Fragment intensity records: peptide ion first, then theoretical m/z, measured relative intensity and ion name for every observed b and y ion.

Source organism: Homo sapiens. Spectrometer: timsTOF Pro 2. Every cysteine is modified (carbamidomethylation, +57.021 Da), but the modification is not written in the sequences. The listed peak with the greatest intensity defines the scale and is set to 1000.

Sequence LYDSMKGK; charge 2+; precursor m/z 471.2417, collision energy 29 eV
204.1343:413 <y2> | 332.2292:467 <y3> | 550.3018:160 <y5> | 665.3287:1000 <y6> | 828.3920:653 <y7>

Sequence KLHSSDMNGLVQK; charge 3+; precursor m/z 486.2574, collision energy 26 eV
334.6718:1000 <b6(2+)> | 374.2398:267 <y3> | 379.2452:373 <b3> | 544.3453:147 <y5> | 658.3882:347 <y6>
664.8350:947 <y12(2+)> | 668.3362:333 <b6> | 789.4287:747 <y7> | 970.4411:147 <b9>

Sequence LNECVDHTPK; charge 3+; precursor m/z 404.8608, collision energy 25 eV
244.1656:339 <y2> | 345.2133:322 <y3> | 357.1768:223 <b3> | 482.2722:397 <y4> | 485.2084:281 <b8(2+)>
493.2240:1000 <y8(2+)> | 597.2991:91 <y5> | 696.3675:587 <y6> | 856.3982:182 <y7>

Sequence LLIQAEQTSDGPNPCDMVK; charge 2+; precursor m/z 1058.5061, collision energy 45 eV
227.1754:333 <b2> | 340.2595:712 <b3> | 377.2217:561 <y3> | 468.3181:333 <b4> | 492.2487:697 <y4>
539.3552:394 <b5> | 668.3978:151 <b6> | 749.3320:364 <y6> | 796.4564:530 <b7> | 897.5040:970 <b8>
960.4277:1000 <y8> | 1017.4492:167 <y9> | 1099.5630:591 <b10> | 1132.4762:576 <y10> | 1156.5845:348 <b11>
1219.5082:379 <y11> | 1320.5559:788 <y12> | 1367.6802:576 <b13> | 1448.6145:803 <y13> | 1577.6570:1000 <y14>
1648.6941:318 <y15>

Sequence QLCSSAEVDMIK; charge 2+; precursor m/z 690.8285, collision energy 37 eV
242.1499:260 <b2> | 260.1969:279 <y2> | 391.2374:789 <y3> | 402.1806:221 <b3> | 489.2126:346 <b4>
506.2643:586 <y4> | 576.2446:212 <b5> | 605.3327:231 <y5> | 647.2817:96 <b6> | 734.3753:260 <y6>
776.3243:615 <b7> | 805.4124:1000 <y7> | 892.4445:673 <y8> | 979.4765:481 <y9> | 990.4197:221 <b9>
1139.5071:500 <y10> | 1252.5912:423 <y11>

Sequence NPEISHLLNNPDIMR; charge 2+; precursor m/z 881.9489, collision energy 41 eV
212.1030:382 <b2> | 306.1594:225 <y2> | 341.1456:735 <b3> | 419.2435:588 <y3> | 454.2296:510 <b4>
534.2704:539 <y4> | 541.2617:647 <b5> | 631.3232:118 <y5> | 678.3206:500 <b6> | 745.3661:98 <y6>
791.4046:137 <b7> | 859.4091:441 <y7> | 904.4887:520 <b8> | 972.4931:1000 <y8> | 1018.5316:118 <b9>
1085.5771:108 <y9> | 1132.5746:422 <b10> | 1222.6361:402 <y10> | 1309.6681:265 <y11> | 1344.6543:108 <b12>
1422.7522:127 <y12> | 1551.7948:98 <y13>

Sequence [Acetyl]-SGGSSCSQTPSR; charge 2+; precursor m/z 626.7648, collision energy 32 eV
187.0713:177 <b2> | 244.0928:195 <b3> | 262.1510:123 <y2> | 331.1248:313 <b4> | 359.2037:877 <y3>
418.1569:27 <b5> | 460.2514:929 <y4> | 578.1875:30 <b6> | 588.3100:490 <y5> | 665.2195:145 <b7>
675.3420:1000 <y6> | 793.2781:116 <b8> | 835.3727:392 <y7> | 894.3258:64 <b9> | 922.4047:192 <y8>
1009.4367:187 <y9> | 1066.4583:145 <y10>

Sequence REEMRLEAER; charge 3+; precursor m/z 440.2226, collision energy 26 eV
286.1510:431 <b2> | 351.6712:226 <b5(2+)> | 375.1987:336 <y3> | 408.2133:489 <b6(2+)> | 415.1936:664 <b3>
452.7371:1000 <y7(2+)> | 472.7346:474 <b7(2+)> | 504.2412:241 <y4> | 508.2531:358 <b8(2+)> | 517.2584:80 <y8(2+)>
546.2341:255 <b4> | 572.7744:671 <b9(2+)> | 581.7797:460 <y9(2+)> | 617.3253:226 <y5>